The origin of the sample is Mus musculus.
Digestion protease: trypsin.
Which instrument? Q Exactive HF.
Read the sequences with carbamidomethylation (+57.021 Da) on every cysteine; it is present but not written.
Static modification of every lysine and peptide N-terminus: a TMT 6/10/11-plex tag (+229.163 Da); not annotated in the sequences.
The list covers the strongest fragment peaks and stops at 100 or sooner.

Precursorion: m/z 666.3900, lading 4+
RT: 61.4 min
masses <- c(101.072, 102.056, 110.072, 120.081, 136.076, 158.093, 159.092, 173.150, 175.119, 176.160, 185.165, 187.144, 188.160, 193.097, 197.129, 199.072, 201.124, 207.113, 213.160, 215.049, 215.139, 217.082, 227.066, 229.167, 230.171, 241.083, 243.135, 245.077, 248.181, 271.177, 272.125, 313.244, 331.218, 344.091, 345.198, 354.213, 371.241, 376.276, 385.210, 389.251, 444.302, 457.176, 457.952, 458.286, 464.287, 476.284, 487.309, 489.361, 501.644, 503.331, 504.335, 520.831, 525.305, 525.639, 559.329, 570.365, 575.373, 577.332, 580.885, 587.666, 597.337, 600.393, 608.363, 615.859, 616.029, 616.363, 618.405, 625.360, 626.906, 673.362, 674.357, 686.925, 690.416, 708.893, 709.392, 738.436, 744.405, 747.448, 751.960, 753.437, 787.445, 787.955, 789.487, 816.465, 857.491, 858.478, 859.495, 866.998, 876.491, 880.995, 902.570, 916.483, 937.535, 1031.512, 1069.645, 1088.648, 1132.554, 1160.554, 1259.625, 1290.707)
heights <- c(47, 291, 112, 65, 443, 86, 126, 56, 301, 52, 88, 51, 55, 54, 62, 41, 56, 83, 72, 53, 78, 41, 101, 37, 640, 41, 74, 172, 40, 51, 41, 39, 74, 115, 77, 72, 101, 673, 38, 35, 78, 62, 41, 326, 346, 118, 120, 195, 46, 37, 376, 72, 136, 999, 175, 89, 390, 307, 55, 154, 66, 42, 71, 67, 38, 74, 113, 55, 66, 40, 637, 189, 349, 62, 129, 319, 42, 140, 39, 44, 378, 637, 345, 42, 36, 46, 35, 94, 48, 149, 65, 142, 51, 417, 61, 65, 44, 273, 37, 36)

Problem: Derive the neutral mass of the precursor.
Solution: M = (m/z − 1.00728) × 4 = 2661.531 Da.

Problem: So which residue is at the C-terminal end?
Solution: Residue: arginine (R).

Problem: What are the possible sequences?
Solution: DKTKPDSDWIVITSTLR [secure]

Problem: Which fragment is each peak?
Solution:
158.093,y1-NH3
159.092,imm. W
175.119,y1
230.171,whole tag
271.177,y2-NH3
345.198,b1
371.241,y3-H2O
389.251,y3
458.286,b6+++
476.284,y4
525.639,b8+++
577.332,y5
580.885,b4++
587.666,b9+++
625.360,b10+++
686.925,b6++
690.416,y6
787.955,b8++
789.487,y7
880.995,b9++
902.570,y8
937.535,b10++
1088.648,y9
1290.707,y11
Probably mixed in: QKPDIVLFPEPVR [z=3] - y5 597.337, y6 744.405, y7 857.491, y9 1069.645